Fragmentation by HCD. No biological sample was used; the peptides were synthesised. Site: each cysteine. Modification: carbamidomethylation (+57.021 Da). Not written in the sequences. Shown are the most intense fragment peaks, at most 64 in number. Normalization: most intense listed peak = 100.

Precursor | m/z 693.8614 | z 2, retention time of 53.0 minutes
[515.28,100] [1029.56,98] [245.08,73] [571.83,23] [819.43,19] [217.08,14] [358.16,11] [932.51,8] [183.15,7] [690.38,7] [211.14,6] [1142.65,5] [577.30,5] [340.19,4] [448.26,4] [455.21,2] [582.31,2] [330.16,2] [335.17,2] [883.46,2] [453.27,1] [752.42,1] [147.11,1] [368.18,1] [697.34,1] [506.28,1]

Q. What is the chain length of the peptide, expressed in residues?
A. Peptide length = 12 residues.

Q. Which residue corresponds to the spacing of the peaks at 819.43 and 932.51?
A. The gap comes to 113.08. The residue that fits is leucine or isoleucine (L/I), residue mass 113.08.

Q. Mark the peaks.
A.
147.11: y1 +K
335.17: y3 +GM
448.26: y4 +L
577.30: y5 +E
690.38: y6 +I
819.43: y7 +E
932.51: y8 +I
1029.56: y9 +P
515.28: y9^2
1142.65: y10 +L
571.83: y10^2
245.08: b2 +DE
358.16: b3 +L
455.21: b4 +P
697.34: b6 +IE
506.28: y9-18^2
217.08: a2
330.16: a3
183.15: int(LP-28)
211.14: int(LP)
340.19: int(ELP)
453.27: int(ELPI)
582.31: int(PIEIE)

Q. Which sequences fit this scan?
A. DELPIEIELGMK
How sure: 99%

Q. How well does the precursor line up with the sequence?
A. The calculated value is m/z 693.8629, and the resulting error is -2.1 ppm.

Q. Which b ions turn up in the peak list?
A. b2, b3, b4 and b6.